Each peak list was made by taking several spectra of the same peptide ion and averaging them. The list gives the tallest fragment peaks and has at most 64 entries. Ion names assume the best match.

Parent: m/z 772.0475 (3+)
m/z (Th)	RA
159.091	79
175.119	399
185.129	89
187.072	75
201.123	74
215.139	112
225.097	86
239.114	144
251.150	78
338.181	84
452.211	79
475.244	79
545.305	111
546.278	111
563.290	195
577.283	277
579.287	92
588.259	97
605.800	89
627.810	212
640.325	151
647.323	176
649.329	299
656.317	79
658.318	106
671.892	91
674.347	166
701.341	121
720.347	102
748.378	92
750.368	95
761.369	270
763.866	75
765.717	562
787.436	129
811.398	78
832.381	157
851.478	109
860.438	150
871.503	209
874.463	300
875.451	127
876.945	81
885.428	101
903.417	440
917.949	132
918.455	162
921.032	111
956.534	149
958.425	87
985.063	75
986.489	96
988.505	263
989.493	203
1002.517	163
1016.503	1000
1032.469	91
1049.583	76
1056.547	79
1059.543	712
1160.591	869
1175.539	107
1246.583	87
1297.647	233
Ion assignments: y(1)+ (175.119), b(8)++ (452.211), y(4)+ (545.305), b(10)++ (577.283), b(5)+ (588.259), b(11)++ (627.810), b(12)-H2O++ (647.323), b(12)++ (656.317), y(5)+ (674.347), b(6)+ (701.341), y(6)+ (787.436), b(7)+ (832.381), y(7)+ (874.463), b(16)++ (885.428), b(8)+ (903.417), y(8)-NH3+ (986.489), a(9)+ (988.505), a(9)+ isotope (989.493), b(9)+ (1016.503)
Peptide candidates:
  GRMNELMALHTGQ(+0.98)SLEQIER 0.80
  GRMN(+0.98)ELMALHTGQSLEQIER 0.15
Source protein: ATP-dependent Clp protease proteolytic subunit (clpP, P0A6G7) | Taxon: Escherichia coli

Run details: The biological source of the sample is Escherichia coli. Peptide fragmentation: HCD.